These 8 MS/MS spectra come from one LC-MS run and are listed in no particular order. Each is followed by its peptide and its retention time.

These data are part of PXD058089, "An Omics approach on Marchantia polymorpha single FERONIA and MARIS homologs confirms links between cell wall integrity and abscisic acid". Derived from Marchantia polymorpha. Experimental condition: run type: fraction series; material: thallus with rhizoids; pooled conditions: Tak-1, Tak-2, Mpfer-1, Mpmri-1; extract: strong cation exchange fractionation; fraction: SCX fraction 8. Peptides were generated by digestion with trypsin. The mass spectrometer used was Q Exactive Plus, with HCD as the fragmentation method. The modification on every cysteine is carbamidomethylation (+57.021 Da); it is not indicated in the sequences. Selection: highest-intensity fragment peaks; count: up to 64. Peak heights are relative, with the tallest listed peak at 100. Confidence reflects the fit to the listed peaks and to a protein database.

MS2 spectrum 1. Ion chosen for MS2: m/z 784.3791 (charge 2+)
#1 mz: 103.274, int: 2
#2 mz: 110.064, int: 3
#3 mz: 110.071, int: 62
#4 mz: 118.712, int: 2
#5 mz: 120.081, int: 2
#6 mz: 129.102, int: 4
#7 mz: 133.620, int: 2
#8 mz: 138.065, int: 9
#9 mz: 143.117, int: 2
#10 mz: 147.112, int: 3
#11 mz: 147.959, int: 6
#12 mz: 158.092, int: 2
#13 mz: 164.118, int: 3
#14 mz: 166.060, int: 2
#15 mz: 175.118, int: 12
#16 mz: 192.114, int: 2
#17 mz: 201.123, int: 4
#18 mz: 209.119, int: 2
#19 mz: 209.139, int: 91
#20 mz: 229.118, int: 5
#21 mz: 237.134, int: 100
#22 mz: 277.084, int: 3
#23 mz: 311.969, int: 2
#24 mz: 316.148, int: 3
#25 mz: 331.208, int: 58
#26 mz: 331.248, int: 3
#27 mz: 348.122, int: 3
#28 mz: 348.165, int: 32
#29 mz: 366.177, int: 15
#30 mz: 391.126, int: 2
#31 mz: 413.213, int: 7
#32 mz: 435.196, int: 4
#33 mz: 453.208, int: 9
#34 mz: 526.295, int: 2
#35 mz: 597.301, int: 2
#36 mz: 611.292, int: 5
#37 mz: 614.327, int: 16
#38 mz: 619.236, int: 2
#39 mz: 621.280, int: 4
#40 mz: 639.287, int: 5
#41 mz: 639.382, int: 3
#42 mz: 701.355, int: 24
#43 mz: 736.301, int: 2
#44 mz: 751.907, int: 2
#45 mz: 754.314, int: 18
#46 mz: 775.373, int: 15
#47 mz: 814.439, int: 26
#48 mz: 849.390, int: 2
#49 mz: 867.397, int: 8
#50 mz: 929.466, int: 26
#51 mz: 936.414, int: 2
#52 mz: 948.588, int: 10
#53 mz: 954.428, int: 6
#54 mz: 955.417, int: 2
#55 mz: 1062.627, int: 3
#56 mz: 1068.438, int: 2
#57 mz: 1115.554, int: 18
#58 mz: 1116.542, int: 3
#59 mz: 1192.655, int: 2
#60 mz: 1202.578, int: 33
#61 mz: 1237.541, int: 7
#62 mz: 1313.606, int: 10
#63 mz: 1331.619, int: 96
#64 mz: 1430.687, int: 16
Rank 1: HVESWDISPADGVR
Conf.: high
Runners-up: none in contention
Peak labels: 110.071 imm. H, 158.092 y(1)-NH3, 175.118 y(1), 201.123 int(IS), 209.139 a(2), 229.118 int(VE), 237.134 b(2), 316.148 int(VES), 331.208 y(3), 348.165 b(3)-H2O, 366.177 b(3), 435.196 b(4)-H2O, 453.208 b(4), 597.301 y(6)-NH3, 611.292 a(5), 614.327 y(6), 621.280 b(5)-H2O, 639.287 b(5), 701.355 y(7), 736.301 b(6)-H2O, 754.314 b(6), 775.373 precursor-H2O²⁺, 814.439 y(8), 849.390 b(7)-H2O, 867.397 b(7), 929.466 y(9), 936.414 b(8)-H2O, 954.428 b(8), 1115.554 y(10), 1202.578 y(11), 1237.541 b(11), 1313.606 y(12)-H2O, 1331.619 y(12), 1430.687 y(13)
tR = 61.1 min

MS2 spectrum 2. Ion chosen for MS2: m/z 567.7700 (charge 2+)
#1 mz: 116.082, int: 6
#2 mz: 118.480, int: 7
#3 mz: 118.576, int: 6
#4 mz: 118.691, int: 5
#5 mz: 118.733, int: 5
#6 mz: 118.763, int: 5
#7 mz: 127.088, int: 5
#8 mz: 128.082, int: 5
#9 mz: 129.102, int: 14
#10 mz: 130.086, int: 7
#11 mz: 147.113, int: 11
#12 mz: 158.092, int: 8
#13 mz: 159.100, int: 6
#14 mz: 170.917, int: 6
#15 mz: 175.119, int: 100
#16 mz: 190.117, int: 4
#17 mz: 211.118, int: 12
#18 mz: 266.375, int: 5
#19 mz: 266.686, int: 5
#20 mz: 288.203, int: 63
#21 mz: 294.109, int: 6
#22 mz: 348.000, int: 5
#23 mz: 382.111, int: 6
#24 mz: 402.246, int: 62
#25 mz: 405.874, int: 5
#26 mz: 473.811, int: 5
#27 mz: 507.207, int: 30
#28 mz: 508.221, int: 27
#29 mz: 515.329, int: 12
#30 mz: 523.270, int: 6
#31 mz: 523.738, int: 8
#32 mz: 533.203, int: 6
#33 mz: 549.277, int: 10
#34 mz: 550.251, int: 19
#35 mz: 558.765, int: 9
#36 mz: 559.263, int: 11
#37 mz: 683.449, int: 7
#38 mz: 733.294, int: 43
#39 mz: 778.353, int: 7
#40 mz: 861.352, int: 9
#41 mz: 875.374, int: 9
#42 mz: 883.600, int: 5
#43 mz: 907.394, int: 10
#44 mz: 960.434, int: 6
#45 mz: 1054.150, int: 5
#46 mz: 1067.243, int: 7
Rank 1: ARECTDAGVR
Conf.: high
Runners-up: none in contention
Peak labels: 158.092 y(1)-NH3, 175.119 y(1), 211.118 b(2)-NH3, 402.246 y(4), 523.738 y(9)-NH3²⁺, 558.765 precursor-H2O²⁺, 559.263 precursor-H2O²⁺ M+1, 733.294 b(6), 778.353 y(7), 861.352 b(8), 907.394 y(8)
tR = 7.2 min

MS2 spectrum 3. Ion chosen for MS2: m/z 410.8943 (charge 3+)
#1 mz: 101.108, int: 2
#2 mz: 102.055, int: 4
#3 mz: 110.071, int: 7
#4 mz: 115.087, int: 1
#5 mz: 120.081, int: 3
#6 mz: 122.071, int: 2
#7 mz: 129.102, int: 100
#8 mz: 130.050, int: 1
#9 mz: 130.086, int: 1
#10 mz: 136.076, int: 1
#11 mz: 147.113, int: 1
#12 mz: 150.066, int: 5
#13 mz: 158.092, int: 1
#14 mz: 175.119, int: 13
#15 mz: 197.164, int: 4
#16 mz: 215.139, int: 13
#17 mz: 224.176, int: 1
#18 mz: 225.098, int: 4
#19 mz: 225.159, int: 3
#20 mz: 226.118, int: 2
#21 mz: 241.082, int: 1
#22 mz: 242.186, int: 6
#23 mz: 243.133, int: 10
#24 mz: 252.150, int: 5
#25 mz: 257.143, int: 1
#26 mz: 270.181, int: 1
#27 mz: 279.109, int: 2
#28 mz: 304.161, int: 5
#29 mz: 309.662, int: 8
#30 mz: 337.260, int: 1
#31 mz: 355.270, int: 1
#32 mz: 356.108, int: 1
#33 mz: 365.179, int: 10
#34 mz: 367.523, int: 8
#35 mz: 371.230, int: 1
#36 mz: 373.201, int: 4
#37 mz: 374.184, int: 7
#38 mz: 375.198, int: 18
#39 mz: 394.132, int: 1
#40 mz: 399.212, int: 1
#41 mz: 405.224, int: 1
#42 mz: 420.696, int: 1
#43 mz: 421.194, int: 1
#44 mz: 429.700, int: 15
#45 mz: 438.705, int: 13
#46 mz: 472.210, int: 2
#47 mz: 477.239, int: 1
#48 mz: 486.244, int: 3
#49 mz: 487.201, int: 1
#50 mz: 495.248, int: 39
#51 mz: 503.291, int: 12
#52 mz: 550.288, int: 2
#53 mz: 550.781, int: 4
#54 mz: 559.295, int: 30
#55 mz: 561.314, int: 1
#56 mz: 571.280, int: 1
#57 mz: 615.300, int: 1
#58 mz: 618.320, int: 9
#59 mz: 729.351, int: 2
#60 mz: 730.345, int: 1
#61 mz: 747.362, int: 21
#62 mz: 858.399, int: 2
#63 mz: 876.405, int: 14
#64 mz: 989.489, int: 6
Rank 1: LKLEEDKAER
Conf.: high
Runners-up: none in contention
Peak labels: 101.108 imm. K, 102.055 imm. E, 158.092 y(1)-NH3, 175.119 y(1), 215.139 int(LE-CO), 224.176 b(2)-H2O, 225.159 b(2)-NH3, 242.186 b(2), 243.133 int(LE), 252.150 y(4)²⁺, 304.161 y(2), 309.662 y(5)²⁺, 337.260 b(3)-H2O, 355.270 b(3), 365.179 y(6)-H2O²⁺, 371.230 int(KLE), 373.201 y(9)³⁺, 374.184 y(6)²⁺, 375.198 y(3), 429.700 y(7)-H2O²⁺, 438.705 y(7)²⁺, 486.244 y(8)-H2O²⁺, 487.201 int(LEED), 495.248 y(8)²⁺, 503.291 y(4), 550.288 y(9)-H2O²⁺, 550.781 y(9)-NH3²⁺, 559.295 y(9)²⁺, 618.320 y(5), 729.351 y(6)-H2O, 747.362 y(6), 858.399 y(7)-H2O, 876.405 y(7), 989.489 y(8)
tR = 20.0 min

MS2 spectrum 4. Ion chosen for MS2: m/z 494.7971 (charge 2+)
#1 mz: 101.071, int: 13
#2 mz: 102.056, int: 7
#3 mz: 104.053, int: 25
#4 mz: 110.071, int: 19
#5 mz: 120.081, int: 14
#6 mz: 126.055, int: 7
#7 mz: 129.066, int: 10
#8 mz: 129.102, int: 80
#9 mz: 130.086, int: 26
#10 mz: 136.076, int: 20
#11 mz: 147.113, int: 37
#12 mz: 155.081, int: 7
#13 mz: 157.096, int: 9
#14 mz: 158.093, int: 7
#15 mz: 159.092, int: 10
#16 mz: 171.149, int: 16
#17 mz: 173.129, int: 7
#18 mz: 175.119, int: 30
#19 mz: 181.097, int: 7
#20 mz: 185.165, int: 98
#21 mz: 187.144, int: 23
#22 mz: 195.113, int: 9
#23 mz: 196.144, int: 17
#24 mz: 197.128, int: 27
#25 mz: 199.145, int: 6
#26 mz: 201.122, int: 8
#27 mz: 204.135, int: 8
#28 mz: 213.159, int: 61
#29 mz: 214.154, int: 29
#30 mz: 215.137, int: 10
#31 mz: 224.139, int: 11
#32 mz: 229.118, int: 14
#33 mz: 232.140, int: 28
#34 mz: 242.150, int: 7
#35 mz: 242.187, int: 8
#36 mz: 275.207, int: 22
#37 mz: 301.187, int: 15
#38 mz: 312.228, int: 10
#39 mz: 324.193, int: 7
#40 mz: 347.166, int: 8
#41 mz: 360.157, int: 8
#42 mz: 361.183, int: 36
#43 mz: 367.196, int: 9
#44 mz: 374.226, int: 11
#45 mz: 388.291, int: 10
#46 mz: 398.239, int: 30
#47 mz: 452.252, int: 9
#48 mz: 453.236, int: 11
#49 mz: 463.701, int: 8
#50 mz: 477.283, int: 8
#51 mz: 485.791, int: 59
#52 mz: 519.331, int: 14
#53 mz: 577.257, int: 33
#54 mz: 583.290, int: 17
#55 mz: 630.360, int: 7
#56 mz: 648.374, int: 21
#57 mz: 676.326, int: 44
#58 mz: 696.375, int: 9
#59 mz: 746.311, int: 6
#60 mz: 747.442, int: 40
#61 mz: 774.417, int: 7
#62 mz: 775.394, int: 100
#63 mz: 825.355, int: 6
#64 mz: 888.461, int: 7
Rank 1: QIVEMIKK
Conf.: high
Runners-up: none in contention
Peak labels: 101.071 a(1), 102.056 imm. E, 104.053 imm. M, 129.102 y(1)-H2O, 130.086 y(1)-NH3, 147.113 y(1), 214.154 a(2), 224.139 b(2)-H2O, 242.150 b(2), 275.207 y(2), 324.193 b(3)-NH3, 360.157 int(VEM), 374.226 y(6)²⁺, 388.291 y(3), 452.252 b(4)-H2O, 453.236 b(4)-NH3, 485.791 precursor-H2O²⁺, 519.331 y(4), 583.290 b(5)-H2O, 630.360 y(5)-H2O, 648.374 y(5), 696.375 b(6)-H2O, 747.442 y(6)
tR = 36.4 min

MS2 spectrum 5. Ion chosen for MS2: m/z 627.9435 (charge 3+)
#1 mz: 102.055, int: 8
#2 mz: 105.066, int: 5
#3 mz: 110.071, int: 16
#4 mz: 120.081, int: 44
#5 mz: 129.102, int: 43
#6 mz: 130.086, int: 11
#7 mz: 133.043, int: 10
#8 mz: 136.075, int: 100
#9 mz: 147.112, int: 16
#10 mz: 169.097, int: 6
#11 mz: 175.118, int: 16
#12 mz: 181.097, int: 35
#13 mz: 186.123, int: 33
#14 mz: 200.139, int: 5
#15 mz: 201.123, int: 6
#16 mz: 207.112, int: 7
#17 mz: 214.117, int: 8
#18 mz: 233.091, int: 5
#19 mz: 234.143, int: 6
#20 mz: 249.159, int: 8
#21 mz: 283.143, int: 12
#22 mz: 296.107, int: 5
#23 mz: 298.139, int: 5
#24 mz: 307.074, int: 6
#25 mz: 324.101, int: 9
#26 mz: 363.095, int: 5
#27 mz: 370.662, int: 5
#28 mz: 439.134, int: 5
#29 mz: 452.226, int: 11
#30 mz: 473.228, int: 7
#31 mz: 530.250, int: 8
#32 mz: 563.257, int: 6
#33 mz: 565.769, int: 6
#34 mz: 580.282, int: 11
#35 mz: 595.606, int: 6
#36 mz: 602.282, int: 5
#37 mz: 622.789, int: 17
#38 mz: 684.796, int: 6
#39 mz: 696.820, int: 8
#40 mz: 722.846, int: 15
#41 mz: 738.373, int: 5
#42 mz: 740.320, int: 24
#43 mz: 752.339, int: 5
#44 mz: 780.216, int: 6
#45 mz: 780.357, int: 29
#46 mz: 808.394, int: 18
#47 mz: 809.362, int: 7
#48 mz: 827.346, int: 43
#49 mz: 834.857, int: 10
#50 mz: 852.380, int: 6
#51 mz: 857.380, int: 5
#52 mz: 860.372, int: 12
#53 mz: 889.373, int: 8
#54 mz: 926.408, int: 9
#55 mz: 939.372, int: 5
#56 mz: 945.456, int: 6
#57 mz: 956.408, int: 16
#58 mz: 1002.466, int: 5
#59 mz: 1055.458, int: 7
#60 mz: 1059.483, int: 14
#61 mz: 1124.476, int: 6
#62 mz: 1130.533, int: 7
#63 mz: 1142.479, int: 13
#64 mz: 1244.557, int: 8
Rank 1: NVM[Oxidation]EHISEVSCQNYR
Conf.: high
Runners-up: none in contention
Peak labels: 102.055 imm. E, 110.071 imm. H, 133.043 imm. C(cam), 136.075 imm. Y, 175.118 y(1), 186.123 a(2), 201.123 int(IS), 214.117 b(2), 370.662 y(5)²⁺, 452.226 y(3), 563.257 y(4)-NH3, 580.282 y(4), 696.820 y(11)²⁺, 740.320 y(5), 752.339 y(12)-H2O²⁺, 809.362 b(7)-H2O, 827.346 y(6), 834.857 y(13)²⁺, 926.408 y(7), 939.372 b(8)-NH3, 956.408 b(8), 1055.458 y(8), 1124.476 y(9)-H2O, 1142.479 y(9)
tR = 44.7 min

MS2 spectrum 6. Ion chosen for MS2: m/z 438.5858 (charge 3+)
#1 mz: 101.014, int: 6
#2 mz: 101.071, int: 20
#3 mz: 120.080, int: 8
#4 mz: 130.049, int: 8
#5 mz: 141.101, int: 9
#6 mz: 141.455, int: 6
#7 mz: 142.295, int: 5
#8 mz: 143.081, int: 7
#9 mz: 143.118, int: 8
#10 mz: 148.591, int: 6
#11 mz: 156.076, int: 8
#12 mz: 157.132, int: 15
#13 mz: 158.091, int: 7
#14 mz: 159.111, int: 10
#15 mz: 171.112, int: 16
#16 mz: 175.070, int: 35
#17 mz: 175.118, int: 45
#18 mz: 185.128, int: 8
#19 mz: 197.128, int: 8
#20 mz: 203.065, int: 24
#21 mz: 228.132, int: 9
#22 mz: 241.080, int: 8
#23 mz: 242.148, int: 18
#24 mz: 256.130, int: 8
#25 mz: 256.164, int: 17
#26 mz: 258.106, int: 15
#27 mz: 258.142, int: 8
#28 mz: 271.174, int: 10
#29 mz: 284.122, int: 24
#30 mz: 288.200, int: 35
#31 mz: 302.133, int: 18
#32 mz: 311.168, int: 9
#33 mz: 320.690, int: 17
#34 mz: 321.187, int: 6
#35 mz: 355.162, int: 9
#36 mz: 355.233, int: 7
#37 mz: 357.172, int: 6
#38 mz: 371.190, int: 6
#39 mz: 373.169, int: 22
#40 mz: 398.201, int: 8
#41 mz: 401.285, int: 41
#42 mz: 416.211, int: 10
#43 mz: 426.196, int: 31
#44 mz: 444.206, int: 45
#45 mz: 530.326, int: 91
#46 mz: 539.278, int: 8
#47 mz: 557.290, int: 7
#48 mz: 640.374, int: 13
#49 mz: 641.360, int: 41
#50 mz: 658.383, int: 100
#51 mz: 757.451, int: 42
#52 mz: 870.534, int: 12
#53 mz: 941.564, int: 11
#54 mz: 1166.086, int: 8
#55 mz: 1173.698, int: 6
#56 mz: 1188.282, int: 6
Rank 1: DSVAAIVQEILR
Conf.: high
Runners-up: none in contention
Peak labels: 101.071 imm. Q, 143.081 int(AA), 143.118 int(VA-CO), 157.132 int(AI-CO), 158.091 y(1)-NH3, 171.112 int(VA), 175.070 a(2), 175.118 y(1), 185.128 int(AI), 203.065 b(2), 228.132 int(VQ), 242.148 int(VAA), 256.164 int(AAI), 258.106 int(QE), 258.142 int(SVA), 271.174 y(2)-NH3, 284.122 b(3)-H2O, 288.200 y(2), 302.133 b(3), 320.690 y(5)-H2O²⁺, 355.162 b(4)-H2O, 355.233 int(VAAI), 357.172 int(VQE), 371.190 int(QEI), 373.169 b(4), 401.285 y(3), 416.211 a(5), 426.196 b(5)-H2O, 444.206 b(5), 530.326 y(4), 539.278 b(6)-H2O, 557.290 b(6), 640.374 y(5)-H2O, 641.360 y(5)-NH3, 658.383 y(5), 757.451 y(6), 870.534 y(7), 941.564 y(8)
tR = 98.1 min

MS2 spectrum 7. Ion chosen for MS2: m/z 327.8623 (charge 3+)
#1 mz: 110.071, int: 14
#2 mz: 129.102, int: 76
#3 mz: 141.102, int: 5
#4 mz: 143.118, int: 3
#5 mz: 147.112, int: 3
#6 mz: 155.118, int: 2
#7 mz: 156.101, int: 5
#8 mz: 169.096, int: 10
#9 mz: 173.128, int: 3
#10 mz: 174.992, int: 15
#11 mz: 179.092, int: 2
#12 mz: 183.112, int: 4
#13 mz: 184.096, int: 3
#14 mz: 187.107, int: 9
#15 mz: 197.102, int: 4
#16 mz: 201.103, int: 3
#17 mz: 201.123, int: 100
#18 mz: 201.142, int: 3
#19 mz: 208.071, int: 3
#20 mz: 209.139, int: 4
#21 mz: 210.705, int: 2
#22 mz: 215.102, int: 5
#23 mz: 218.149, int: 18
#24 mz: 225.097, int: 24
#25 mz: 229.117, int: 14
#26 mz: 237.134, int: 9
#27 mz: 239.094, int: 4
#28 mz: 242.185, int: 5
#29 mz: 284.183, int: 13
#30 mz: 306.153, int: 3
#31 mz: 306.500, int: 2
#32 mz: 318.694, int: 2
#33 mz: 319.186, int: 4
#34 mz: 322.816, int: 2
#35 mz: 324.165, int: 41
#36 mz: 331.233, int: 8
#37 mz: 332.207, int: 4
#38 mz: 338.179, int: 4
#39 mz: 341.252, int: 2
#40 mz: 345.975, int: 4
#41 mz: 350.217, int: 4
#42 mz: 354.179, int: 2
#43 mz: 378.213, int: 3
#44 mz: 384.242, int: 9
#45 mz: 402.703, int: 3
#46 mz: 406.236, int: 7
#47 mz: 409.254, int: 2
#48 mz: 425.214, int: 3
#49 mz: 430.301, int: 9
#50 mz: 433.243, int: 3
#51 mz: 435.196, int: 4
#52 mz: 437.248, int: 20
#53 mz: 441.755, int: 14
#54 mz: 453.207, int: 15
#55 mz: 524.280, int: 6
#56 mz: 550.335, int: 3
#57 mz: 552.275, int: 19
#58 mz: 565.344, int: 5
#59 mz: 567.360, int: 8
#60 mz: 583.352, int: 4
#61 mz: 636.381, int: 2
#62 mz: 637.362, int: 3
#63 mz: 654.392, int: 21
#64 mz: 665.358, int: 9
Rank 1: VDISHVLKA
Conf.: high
Runners-up: none in contention
Peak labels: 110.071 imm. H, 187.107 a(2), 197.102 int(SH-CO), 201.123 y(2)-NH3, 209.139 int(HV-CO), 215.102 b(2), 218.149 y(2), 225.097 int(SH), 229.117 int(DI), 237.134 int(HV), 242.185 int(LK), 284.183 y(5)²⁺, 306.153 int(SHV-H2O), 318.694 y(6)-H2O²⁺, 319.186 y(6)-NH3²⁺, 324.165 int(SHV), 331.233 y(3), 338.179 int(ISH), 341.252 int(VLK), 350.217 int(HVL), 384.242 y(7)²⁺, 430.301 y(4), 433.243 y(8)-NH3²⁺, 437.248 int(ISHV), 441.755 y(8)²⁺, 453.207 int(DISH), 524.280 a(5), 550.335 y(5)-NH3, 552.275 b(5), 567.360 y(5), 636.381 y(6)-H2O, 637.362 y(6)-NH3, 654.392 y(6)
tR = 58.9 min

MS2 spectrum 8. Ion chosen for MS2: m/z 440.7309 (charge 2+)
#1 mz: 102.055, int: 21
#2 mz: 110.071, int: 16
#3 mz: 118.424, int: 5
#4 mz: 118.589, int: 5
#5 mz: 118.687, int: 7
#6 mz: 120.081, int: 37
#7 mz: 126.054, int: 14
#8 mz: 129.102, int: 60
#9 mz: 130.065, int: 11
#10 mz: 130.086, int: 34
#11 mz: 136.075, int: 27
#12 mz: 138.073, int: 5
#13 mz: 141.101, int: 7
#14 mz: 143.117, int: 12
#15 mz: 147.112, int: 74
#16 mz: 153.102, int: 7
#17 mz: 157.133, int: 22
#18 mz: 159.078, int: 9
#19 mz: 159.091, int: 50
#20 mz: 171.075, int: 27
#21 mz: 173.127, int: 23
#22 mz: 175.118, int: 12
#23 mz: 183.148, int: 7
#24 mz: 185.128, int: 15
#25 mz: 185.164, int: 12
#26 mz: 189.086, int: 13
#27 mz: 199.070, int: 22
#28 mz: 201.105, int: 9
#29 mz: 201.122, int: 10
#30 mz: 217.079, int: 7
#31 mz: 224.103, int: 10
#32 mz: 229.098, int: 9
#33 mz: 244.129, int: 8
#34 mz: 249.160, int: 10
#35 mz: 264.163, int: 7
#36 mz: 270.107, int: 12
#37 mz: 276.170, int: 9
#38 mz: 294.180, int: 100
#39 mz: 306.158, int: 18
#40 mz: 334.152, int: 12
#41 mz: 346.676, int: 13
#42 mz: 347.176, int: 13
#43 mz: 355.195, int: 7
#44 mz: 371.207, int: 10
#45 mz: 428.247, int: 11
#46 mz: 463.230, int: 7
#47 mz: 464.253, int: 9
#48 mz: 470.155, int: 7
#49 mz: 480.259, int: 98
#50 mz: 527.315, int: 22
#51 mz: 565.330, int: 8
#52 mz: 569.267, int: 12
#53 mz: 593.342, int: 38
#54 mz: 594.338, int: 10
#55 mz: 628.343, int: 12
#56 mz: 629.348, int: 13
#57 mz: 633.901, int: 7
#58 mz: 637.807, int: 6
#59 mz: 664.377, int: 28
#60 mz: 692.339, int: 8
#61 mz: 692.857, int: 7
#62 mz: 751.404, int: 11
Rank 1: ESALWFK
Conf.: high
Runners-up: none in contention
Peak labels: 102.055 a(1), 120.081 imm. F, 129.102 y(1)-H2O, 130.086 y(1)-NH3, 147.112 y(1), 157.133 int(AL-CO), 159.091 imm. W, 185.128 int(AL), 189.086 a(2), 199.070 b(2)-H2O, 217.079 b(2), 270.107 b(3)-H2O, 276.170 y(2)-H2O, 294.180 y(2), 306.158 int(WF-CO), 334.152 int(WF), 371.207 int(ALW), 463.230 y(3)-NH3, 480.259 y(3), 569.267 b(5)-H2O, 593.342 y(4), 664.377 y(5), 751.404 y(6)
Looks chimeric with: KDALVVPMIGM[Oxidation]K, 3+, precursor 439.91. Ions: 244.129 b(2), 428.247 b(4), 464.253 y(4), 527.315 b(5), 692.339 y(6)
tR = 68.5 min